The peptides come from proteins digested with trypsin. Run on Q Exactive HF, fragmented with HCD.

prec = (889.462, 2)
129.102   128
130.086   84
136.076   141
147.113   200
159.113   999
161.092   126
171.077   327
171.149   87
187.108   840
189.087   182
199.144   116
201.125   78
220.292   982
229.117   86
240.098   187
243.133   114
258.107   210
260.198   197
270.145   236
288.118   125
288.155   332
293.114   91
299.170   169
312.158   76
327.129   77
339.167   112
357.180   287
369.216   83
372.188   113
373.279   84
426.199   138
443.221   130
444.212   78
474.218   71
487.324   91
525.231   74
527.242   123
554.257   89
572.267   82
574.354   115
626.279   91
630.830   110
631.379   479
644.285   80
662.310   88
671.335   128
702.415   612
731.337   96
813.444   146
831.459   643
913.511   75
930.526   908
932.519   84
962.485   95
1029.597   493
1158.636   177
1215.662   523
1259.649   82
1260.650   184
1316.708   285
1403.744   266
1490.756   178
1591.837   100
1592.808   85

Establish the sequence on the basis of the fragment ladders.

The 2+ precursor at m/z 889.462 corresponds to a neutral mass of 1776.909 Da.

y series, C-terminal residue first, counted from water plus a proton (19.018):
y1 147.113: +128.095 = K
y2 260.198: +113.085 = L/I
y3 373.279: +113.081 = L/I
y4 487.324: +114.045 = N
y5 574.354: +87.030 = S
y6 631.379: +57.025 = G
y7 702.415: +71.036 = A
y8 831.459: +129.044 = E
y9 930.526: +99.067 = V
y10 1029.597: +99.071 = V
y11 1158.636: +129.039 = E
y12 1215.662: +57.026 = G
y13 1316.708: +101.046 = T
y14 1403.744: +87.036 = S
y15 1490.756: +87.012 = S
Going from the last y ion to the whole peptide (MH+): 287.16 = possibly M + R

b series, N-terminal residue first, counted from a proton (1.007):
b2 187.108: +186.101 = possibly S + V
b3 288.155: +101.047 = T

From these steps alone: <186.101>TSSTGEVVEAGSNLLK. Any L could be I.

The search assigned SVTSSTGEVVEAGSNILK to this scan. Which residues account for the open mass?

SV accounts for the 186.101 gap (calc. 186.100).
Total: 1776.911 Da calculated, 1776.909 Da from the precursor.

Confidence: 0.99
Marked peaks: 147.113 -> y1 +K; 260.198 -> y2 +L; 373.279 -> y3 +I; 487.324 -> y4 +N; 574.354 -> y5 +S; 631.379 -> y6 +G; 702.415 -> y7 +A; 831.459 -> y8 +E; 930.526 -> y9 +V; 1029.597 -> y10 +V; 1158.636 -> y11 +E; 1215.662 -> y12 +G; 1316.708 -> y13 +T; 1403.744 -> y14 +S; 1490.756 -> y15 +S; 1591.837 -> y16 +T; 187.108 -> b2 +SV; 288.155 -> b3 +T; 129.102 -> y1-H2O; 130.086 -> y1-NH3; 813.444 -> y8-H2O; 913.511 -> y9-NH3; 270.145 -> b3-H2O; 357.180 -> b4-H2O; 444.212 -> b5-H2O; 159.113 -> a2; 161.092 -> internal TS-CO; 171.077 -> internal TS-H2O; 171.149 -> internal VV-CO; 189.087 -> internal TS; 199.144 -> internal VV; 201.125 -> internal VT; 229.117 -> internal EV; 240.098 -> internal EAG-H2O; 258.107 -> internal EAG; 288.118 -> internal TGE; 372.188 -> internal GSNI